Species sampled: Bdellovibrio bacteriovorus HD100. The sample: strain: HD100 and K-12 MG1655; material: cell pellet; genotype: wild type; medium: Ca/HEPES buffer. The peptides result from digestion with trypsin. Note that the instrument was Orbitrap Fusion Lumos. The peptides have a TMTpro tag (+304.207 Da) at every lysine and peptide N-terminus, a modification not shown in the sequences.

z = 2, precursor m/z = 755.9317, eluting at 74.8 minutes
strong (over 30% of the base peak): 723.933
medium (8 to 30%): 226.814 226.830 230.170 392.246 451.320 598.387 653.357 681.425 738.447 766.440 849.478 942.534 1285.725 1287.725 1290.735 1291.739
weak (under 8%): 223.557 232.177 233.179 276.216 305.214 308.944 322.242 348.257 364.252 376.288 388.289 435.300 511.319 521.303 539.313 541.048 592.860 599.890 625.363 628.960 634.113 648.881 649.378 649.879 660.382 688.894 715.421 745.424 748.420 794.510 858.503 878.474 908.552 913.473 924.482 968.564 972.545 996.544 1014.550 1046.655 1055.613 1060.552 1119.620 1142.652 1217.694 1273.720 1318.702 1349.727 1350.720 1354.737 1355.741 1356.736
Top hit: SFNLM[+15.9949]FK
Confidence in the match: near certain, 99%
Formula: C58[13C]14H113N11[15N]4O17S
Calculated monoisotopic mass: 1509.8511 Da
Error: -1.5 ppm
Matched intensity: 57%
Backbone bonds with an ion: 6 of 6
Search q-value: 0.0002
Protein match: Glycine--tRNA ligase (glyQS, Q6MNT9)
Protein positions: 127-133
Measured neutral mass: 1509.849 Da
Order not shown by the fragments: none
Identified fragments: 451.320 y1 +K, 598.387 y2 +F, 745.424 y3 +M[+15.9949], 858.503 y4 +L, 972.545 y5 +N, 1119.620 y6 +F, 392.246 b1 +S, 539.313 b2 +F, 653.357 b3 +N, 766.440 b4 +L, 913.473 b5 +M[+15.9949], 1060.552 b6 +F, 681.425 y3-CH4SO, 794.510 y4-CH4SO, 908.552 y5-CH4SO, 1055.613 y6-CH4SO, 521.303 b2-H2O, 849.478 b5-CH4SO, 996.544 b6-CH4SO, 364.252 a1, 511.319 a2, 625.363 a3, 738.447 a4, 723.933 prec-CH4SO++, 305.214 intact tag